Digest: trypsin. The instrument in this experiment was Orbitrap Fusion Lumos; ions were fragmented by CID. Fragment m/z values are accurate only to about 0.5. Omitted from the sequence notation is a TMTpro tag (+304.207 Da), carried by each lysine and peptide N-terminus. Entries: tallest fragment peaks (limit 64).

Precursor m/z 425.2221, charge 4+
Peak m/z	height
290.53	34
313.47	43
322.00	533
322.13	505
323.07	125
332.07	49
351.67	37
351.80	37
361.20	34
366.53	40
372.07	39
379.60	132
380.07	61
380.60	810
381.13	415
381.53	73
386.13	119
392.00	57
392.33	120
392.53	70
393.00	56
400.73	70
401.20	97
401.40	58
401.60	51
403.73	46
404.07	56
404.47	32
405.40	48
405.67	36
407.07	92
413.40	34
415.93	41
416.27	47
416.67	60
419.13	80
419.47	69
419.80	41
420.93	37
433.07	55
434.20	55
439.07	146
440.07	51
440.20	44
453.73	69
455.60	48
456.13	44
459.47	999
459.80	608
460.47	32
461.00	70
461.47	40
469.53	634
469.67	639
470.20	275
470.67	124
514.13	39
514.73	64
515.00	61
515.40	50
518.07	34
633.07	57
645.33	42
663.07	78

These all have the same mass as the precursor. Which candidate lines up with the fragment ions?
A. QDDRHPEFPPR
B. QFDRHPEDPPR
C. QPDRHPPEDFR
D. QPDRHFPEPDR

The answer is QPDRHPPEDFR, option C.

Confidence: 85%
Labelled peaks: b(9)+++ 459.47 | y(6)++ 380.60 | b(5)++ 469.67 | y(2) 322.00 | b(4)++ 401.20 | y(3)-H2O 419.13 | b(1) 433.07